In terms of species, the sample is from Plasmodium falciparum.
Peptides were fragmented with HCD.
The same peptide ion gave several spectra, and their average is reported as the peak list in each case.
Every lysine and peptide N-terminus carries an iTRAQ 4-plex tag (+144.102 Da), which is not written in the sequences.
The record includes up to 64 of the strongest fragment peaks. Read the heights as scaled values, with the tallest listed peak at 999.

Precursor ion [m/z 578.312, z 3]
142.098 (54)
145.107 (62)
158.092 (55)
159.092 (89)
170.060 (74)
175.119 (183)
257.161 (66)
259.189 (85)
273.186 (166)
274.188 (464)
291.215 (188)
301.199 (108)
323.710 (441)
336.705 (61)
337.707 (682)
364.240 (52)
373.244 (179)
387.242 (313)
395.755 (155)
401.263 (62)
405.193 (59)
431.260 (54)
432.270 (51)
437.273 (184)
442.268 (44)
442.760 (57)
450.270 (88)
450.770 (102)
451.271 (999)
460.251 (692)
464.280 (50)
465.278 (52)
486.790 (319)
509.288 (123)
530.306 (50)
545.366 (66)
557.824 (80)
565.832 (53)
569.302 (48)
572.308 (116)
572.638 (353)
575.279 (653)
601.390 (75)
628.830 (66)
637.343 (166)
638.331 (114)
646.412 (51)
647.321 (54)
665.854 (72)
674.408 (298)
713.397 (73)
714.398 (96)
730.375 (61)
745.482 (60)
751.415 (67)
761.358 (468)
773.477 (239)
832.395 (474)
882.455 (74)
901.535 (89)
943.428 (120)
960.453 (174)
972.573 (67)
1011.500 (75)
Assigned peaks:
| m/z | ion |
|---|---|
| 145.107 | whole tag |
| 158.092 | y1-NH3 |
| 159.092 | imm(W) |
| 175.119 | y1 |
| 257.161 | y2-NH3 |
| 273.186 | b2^2+ |
| 274.188 | y2 |
| 337.707 | b3^2+ |
| 387.242 | b4^2+ |
| 442.268 | b5-H2O^2+ |
| 442.760 | b5-NH3^2+ |
| 451.271 | b5^2+ |
| 460.251 | y4 |
| 486.790 | b6^2+ |
| 545.366 | b2 |
| 572.308 | parent-H2O^3+ |
| 572.638 | parent-NH3^3+ |
| 575.279 | y5 |
| 628.830 | b8-NH3^2+ |
| 637.343 | b8^2+ |
| 646.412 | a3 |
| 665.854 | b9^2+ |
| 674.408 | b3 |
| 730.375 | b10^2+ |
| 745.482 | a4 |
| 761.358 | y6 |
| 773.477 | b4 |
| 832.395 | y7 |
| 901.535 | b5 |
| 943.428 | y8-NH3 |
| 960.453 | y8 |
| 972.573 | b6 |
Ranking:
#1 KQEVQAWDGEVR	0.99
Modified residues: only the fixed ones | Share of listed intensity explained: 72%